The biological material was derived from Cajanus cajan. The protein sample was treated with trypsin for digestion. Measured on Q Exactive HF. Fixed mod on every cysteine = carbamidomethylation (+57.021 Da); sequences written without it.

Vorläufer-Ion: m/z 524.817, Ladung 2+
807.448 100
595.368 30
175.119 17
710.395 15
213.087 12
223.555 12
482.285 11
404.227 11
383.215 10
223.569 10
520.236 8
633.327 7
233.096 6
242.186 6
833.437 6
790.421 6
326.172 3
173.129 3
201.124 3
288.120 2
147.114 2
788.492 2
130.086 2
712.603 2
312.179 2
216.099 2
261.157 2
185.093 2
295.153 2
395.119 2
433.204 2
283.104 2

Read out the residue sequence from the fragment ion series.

In neutral form, the 2+ precursor at m/z 524.817 has a mass of 1047.619 Da.

y ladder from the C-terminus, baseline water + proton = 19.018:
y1 175.119: +156.101 = R
y2 312.179: +137.060 = H
y3 383.215: +71.036 = A
y4 482.285: +99.070 = V
y5 595.368: +113.083 = L/I
y6 710.395: +115.027 = D
y7 807.448: +97.053 = P
The last y ion falls 241.18 short of MH+, which corresponds to perhaps K + L/I (order unknown)

Putting the steps together: {241.18}PDLVAHR. This is not a full sequence. Read L as L or I.

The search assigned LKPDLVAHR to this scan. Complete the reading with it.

LK accounts for the 241.18 gap (calc. 241.179).
Total: 1047.619 Da calculated, 1047.619 Da from the precursor.

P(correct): 99%
Annotated peaks:
807.45,y7+
595.37,y5+
175.12,y1+
710.40,y6+
213.09,int(PD)
482.29,y4+
404.23,y7++
383.22,y3+
242.19,b2+
790.42,y7-NH3+
326.17,int(PDL)
312.18,y2+
185.09,int(PD-CO)
295.15,y2-NH3+